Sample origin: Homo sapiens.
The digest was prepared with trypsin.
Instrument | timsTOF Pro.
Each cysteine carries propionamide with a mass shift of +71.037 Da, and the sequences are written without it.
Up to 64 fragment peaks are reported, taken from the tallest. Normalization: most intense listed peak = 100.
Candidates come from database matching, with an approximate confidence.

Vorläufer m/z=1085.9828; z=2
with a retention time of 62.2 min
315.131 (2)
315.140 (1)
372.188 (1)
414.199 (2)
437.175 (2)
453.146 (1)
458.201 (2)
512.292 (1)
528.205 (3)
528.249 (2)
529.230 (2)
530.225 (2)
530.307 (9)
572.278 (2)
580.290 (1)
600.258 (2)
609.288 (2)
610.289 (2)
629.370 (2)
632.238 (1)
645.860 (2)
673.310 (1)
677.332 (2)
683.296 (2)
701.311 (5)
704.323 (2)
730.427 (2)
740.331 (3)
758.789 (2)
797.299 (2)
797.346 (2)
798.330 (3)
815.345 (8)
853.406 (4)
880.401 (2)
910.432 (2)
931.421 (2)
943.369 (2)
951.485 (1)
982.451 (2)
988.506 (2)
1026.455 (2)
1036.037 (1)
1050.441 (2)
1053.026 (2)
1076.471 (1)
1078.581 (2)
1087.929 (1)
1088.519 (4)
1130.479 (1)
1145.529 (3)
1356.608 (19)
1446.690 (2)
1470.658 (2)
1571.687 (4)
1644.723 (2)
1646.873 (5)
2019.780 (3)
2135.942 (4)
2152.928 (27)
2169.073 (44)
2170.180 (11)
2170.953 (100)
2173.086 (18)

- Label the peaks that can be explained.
  609.288,y4
740.331,y5
853.406,y6
982.451,y7
1145.529,y8
1356.608,y10
1470.658,y11
1571.687,y12
315.131,b3
414.199,b4
529.230,b5
600.258,b6
701.311,b7
815.345,b8
1026.455,b10
683.296,b7-H2O
797.346,b8-H2O
798.330,b8-NH3
2170.953,p

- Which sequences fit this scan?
  * AQDVDATNPNYEIMCM(ox)IR (90%)
* AQDVDATNPNYEIM(ox)CMIR (10%)

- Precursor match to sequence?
  Theoretical m/z = 1085.9819, thus error = +0.8 ppm.

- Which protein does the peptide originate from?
  Kinesin-like protein KIF2A (KIF2A, O00139), residues 185 to 202.

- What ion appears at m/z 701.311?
  The signal at m/z 701.311 is annotated b7: the first 7 residues (AQDVDAT), charge 1+.

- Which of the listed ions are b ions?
  b3, b4, b5, b6, b7, b8 and b10.